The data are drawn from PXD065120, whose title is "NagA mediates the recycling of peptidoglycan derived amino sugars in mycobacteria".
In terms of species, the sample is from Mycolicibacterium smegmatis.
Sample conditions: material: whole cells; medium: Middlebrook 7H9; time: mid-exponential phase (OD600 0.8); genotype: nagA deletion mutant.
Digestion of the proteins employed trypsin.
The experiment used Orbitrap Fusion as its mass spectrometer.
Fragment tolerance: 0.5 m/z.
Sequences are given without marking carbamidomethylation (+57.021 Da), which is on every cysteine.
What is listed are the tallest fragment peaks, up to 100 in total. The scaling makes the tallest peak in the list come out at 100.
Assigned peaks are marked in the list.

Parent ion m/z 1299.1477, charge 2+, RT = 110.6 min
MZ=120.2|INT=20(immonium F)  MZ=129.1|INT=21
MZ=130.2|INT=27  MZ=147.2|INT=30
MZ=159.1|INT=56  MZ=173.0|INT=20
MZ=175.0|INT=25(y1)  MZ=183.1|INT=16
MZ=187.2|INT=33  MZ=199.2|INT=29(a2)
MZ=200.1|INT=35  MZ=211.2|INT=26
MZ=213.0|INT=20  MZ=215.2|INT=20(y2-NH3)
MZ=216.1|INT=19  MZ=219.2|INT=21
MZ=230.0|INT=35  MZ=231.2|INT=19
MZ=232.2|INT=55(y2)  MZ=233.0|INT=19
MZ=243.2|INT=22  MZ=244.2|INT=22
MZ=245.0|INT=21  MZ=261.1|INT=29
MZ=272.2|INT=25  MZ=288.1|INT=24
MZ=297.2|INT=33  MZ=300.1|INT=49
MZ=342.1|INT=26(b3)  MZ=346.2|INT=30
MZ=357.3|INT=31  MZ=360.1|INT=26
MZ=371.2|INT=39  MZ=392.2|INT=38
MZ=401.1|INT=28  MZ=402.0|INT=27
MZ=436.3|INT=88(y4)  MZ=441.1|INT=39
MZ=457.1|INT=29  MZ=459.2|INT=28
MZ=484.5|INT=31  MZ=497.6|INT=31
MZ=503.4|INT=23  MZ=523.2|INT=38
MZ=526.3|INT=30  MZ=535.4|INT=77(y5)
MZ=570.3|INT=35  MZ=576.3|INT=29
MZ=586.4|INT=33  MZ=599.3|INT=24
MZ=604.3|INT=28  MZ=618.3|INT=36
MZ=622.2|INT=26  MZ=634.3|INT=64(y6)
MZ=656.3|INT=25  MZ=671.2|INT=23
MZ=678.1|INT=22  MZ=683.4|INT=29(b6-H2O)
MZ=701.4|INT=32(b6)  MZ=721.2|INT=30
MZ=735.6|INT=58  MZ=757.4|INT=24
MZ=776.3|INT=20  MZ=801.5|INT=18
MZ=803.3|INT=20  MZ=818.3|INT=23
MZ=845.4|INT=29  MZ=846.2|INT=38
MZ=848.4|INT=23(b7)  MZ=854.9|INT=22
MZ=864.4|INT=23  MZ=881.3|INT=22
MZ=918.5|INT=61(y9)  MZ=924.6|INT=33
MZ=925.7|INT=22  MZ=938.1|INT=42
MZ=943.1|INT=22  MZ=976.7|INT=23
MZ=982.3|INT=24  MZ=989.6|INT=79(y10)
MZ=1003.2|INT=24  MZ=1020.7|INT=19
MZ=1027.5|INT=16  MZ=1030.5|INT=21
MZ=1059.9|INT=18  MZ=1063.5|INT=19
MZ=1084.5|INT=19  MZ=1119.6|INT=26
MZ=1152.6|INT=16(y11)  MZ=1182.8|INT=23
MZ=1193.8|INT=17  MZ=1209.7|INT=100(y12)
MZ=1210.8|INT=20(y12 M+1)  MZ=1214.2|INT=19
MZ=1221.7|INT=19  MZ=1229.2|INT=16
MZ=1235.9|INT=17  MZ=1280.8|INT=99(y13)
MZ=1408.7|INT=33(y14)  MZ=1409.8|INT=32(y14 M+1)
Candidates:
1) ILDDDEFLEVQAGYAGNIVVGFGR [very high]
Chemical formula: C117H177N29O38; From protein: Propionyl-CoA carboxylase beta chain (MSMEG_1813, A0QTE7); Residues: 314-337; Organism: Mycolicibacterium smegmatis; Observed mass: 2596.281 Da; Order taken from the database: I1-D3, D4-E6, L8-V10, G16-I18, G21-F22